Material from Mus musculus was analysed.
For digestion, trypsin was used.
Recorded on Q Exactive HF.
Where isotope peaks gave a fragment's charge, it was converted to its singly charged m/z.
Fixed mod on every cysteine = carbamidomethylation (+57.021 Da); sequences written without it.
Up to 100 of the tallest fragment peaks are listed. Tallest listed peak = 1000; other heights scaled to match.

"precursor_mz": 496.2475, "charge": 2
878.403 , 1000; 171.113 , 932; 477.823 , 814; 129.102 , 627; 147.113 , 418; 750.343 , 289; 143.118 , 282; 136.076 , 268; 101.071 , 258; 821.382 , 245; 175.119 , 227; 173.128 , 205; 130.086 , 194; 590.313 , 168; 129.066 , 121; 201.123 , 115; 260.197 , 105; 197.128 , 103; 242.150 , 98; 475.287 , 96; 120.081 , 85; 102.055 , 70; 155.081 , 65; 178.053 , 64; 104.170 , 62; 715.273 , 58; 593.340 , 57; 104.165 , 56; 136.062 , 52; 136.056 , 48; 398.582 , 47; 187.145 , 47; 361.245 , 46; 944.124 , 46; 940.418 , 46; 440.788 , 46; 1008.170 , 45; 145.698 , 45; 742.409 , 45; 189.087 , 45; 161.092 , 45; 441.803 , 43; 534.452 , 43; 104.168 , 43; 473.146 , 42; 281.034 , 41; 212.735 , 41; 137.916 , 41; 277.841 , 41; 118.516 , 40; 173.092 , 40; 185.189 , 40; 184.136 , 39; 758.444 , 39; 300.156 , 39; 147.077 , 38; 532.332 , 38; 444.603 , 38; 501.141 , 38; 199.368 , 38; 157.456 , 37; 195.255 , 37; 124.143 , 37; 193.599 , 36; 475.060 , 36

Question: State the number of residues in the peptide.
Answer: Peptide length = 9 residues.

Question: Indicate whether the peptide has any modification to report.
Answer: The answer is no.

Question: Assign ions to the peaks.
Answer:
101.071 internal GA-CO
129.066 internal GA
129.102 y1-H2O
130.086 y1-NH3
143.118 a2
147.113 y1
171.113 b2
242.150 b3
260.197 y2
361.245 y3
590.313 y5
715.273 b7-NH3
750.343 y6
821.382 y7
878.403 y8

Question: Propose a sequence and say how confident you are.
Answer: LGACNDTLK [confident, 98%]

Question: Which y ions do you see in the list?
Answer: y1, y2, y3, y5, y6, y7 and y8.